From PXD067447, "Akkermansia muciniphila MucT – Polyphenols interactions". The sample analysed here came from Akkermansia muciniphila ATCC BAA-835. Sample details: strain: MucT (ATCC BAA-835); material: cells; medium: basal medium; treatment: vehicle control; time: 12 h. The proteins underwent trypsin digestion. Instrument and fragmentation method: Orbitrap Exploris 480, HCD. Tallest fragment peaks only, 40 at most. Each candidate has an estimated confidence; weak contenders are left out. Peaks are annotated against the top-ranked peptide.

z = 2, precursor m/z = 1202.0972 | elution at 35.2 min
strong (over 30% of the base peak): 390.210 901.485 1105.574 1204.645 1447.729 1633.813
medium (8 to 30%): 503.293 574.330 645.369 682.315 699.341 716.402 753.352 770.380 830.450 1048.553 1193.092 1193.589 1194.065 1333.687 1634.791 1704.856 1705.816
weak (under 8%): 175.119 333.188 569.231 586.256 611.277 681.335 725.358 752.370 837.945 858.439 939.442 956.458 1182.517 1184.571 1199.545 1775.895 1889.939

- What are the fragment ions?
  175.119 y1 +R, 333.188 y3 +SA, 390.210 y4 +G, 503.293 y5 +I, 574.330 y6 +A, 645.369 y7 +A, 716.402 y8 +A, 830.450 y9 +N, 901.485 y10 +A, 1048.553 y11 +F, 1105.574 y12 +G, 1204.645 y13 +V, 1333.687 y14 +E, 1447.729 y15 +N, 1633.813 y16 +W, 1704.856 y17 +A, 1775.895 y18 +A, 1889.939 y19 +N, 699.341 b8, 770.380 b9 +A, 956.458 b10 +W, 1199.545 b12 +NE, 611.277 b7-NH3, 681.335 b8-H2O, 682.315 b8-NH3, 752.370 b9-H2O, 753.352 b9-NH3, 1182.517 b12-NH3, 1193.092 p-H2O++, 1193.589 p-NH3++

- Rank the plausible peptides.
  {"LAGNGTNAAWNEVGFANAAAIGSAR": "99%"}

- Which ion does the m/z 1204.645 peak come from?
  It is y13 at m/z 1204.645: the last 13 residues (VGFANAAAIGSAR), charge 1+.

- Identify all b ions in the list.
  b8, b9, b10 and b12.

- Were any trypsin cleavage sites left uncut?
  None were missed.